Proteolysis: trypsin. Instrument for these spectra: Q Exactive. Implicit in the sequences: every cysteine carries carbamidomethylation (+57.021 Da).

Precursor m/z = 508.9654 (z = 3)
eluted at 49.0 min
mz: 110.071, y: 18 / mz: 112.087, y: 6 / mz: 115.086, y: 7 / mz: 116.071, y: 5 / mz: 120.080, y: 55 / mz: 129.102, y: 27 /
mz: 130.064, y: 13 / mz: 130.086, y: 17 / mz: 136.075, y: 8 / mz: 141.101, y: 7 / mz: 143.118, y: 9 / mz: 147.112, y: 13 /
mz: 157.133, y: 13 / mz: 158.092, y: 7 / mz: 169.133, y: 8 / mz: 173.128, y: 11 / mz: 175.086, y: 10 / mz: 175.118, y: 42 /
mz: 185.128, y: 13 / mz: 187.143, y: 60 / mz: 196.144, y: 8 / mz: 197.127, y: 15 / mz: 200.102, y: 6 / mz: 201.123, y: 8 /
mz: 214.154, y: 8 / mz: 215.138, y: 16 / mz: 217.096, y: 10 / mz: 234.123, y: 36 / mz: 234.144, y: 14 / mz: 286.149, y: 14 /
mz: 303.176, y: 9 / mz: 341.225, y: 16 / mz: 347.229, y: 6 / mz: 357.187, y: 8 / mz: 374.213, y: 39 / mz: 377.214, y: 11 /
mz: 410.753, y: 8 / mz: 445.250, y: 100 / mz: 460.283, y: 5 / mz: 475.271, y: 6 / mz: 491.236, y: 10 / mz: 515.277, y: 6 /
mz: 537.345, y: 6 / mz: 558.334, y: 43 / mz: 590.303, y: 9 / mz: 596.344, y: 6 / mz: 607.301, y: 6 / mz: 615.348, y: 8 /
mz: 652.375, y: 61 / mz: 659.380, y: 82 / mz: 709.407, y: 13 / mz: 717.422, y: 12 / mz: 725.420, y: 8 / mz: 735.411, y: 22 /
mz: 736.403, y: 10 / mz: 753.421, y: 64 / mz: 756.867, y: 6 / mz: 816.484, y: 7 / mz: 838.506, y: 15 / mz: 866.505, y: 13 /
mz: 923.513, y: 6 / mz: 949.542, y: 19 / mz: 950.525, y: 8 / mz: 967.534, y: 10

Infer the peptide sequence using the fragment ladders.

The precursor ion at m/z 508.9654 carries charge 3+, so its neutral mass is 1523.874 Da.

Stepping through the y ions from the C-terminus, beginning from water plus a proton (19.018):
y1 175.118: +156.100 = R
y2 303.176: +128.058 = Q
y3 374.213: +71.037 = A
y4 445.250: +71.037 = A
y5 558.334: +113.084 = L/I
y6 659.380: +101.046 = T
Step from the final y ion to the whole peptide (MH+): 865.50 = a gap, not read here

b-ion series, N-terminus onward, starting at 1.007 (a proton):
b2 185.128: +184.121 = maybe A + L/I; order not shown
b3 341.225: +156.097 = R
b5 537.345: +196.120 = maybe P + V; order not shown
b6 652.375: +115.030 = D
b7 753.421: +101.046 = T
b8 866.505: +113.084 = L/I

Sequence with mass gaps: [gap 184.121]R[gap 196.120]DTLTLAAQR. Mass does not tell L from I, so L stands for either.

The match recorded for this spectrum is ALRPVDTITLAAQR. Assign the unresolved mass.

Gap 184.121 -> AL (184.121)
Gap 196.120 -> PV (196.121)
Whole peptide: calculated 1523.878 Da, measured 1523.874.

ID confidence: almost certain, 99%
Matched peaks: 112.087 (imm R-NH3) | 157.133 (a2) | 158.092 (y1-NH3) | 169.133 (internal PV-CO) | 175.118 (y1) | 185.128 (b2) | 187.143 (internal TI-CO) | 197.127 (internal PV) | 200.102 (internal AQ) | 215.138 (internal TI) | 286.149 (y2-NH3) | 303.176 (y2) | 341.225 (b3) | 357.187 (y3-NH3) | 374.213 (y3) | 377.214 (b7 2+) | 445.250 (y4) | 475.271 (b9-H2O 2+) | 537.345 (b5) | 558.334 (y5) | 652.375 (b6) | 659.380 (y6) | 735.411 (b7-H2O) | 753.421 (b7) | 838.506 (a8) | 866.505 (b8) | 949.542 (b9-H2O) | 950.525 (b9-NH3)